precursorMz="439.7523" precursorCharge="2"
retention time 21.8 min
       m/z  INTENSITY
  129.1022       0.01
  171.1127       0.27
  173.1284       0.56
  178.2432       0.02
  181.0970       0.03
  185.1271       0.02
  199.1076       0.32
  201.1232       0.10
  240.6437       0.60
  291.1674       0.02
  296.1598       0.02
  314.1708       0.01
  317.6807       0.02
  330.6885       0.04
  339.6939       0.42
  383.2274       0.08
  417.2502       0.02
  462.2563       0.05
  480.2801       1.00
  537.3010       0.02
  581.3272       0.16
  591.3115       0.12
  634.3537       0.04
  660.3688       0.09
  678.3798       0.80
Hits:
1) LSPR[Label:13C(6)15N(4)]ETR[Label:13C(6)15N(4)] (0.80)
Neutral mass: 877.490 Da
Assignments: y1 +R[Label:13C(6)15N(4)] 185.13 | y4 +R[Label:13C(6)15N(4)]ET 581.33 | y4++ 291.17 | y5 +P 678.38 | y5++ 339.69 | b2 +LS 201.12 | y5-H2O 660.37 | y5-H2O++ 330.69 | a2 173.13 | int R[Label:13C(6)15N(4)]E 296.16

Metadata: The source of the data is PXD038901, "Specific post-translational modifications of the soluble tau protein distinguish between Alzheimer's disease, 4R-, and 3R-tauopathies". Material from Homo sapiens was analysed. Sample details: material: post mortem brain cortex. The sample was digested using trypsin. The measurements used Orbitrap Fusion Lumos as the mass spectrometer and HCD for fragmentation.